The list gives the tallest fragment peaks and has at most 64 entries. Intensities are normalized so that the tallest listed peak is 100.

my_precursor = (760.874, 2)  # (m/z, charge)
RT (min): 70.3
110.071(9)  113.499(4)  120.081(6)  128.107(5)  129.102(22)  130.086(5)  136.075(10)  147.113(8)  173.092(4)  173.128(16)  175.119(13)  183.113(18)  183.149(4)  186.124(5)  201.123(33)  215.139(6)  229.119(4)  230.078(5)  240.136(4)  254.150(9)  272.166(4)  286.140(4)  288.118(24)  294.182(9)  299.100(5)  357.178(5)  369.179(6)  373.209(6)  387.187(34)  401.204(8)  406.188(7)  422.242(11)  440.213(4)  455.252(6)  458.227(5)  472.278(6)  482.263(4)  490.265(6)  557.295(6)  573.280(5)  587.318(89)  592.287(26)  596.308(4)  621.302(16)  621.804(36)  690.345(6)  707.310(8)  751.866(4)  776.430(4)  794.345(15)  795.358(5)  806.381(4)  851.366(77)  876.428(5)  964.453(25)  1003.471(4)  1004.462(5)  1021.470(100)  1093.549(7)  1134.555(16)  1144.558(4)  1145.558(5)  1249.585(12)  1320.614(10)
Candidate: VTADIGLGSDSVC(cam)AR 0.99
Calculated mass: 1519.7301 Da | Intensity explained: 58% | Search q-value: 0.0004 | Source protein: Rho guanine nucleotide exchange factor 7 (Arhgef7, Q9ES28) | Protein positions: 110-124 | Organism: Mus musculus | Stretches of unproven order: V1-T2, S11-V12, C13-A14
Assigned peaks:
- 173.09: internal TA
- 173.13: a2
- 175.12: y1
- 183.11: b2-H2O
- 201.12: b2
- 229.12: internal DI
- 254.15: b3-H2O
- 286.14: internal DIG
- 288.12: internal TAD
- 357.18: internal ADIG
- 369.18: b4-H2O
- 387.19: b4
- 401.20: internal TADI
- 406.19: y3
- 482.26: b5-H2O
- 557.30: b6
- 592.29: y5
- 707.31: y6
- 751.87: parent-H2O^2+
- 794.35: y7
- 851.37: y8
- 964.45: y9
- 1021.47: y10
- 1134.56: y11
- 1249.59: y12
- 1320.61: y13

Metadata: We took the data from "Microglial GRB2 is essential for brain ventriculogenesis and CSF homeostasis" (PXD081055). Source organism: Mus musculus. Experimental condition: material: whole brain; genotype: microglia-specific Grb2 knockout (Cx3cr1-Cre Grb2 fl/fl); health: hydrocephalus. The protease used was trypsin. Instrument: Q Exactive Plus (fragmentation by HCD).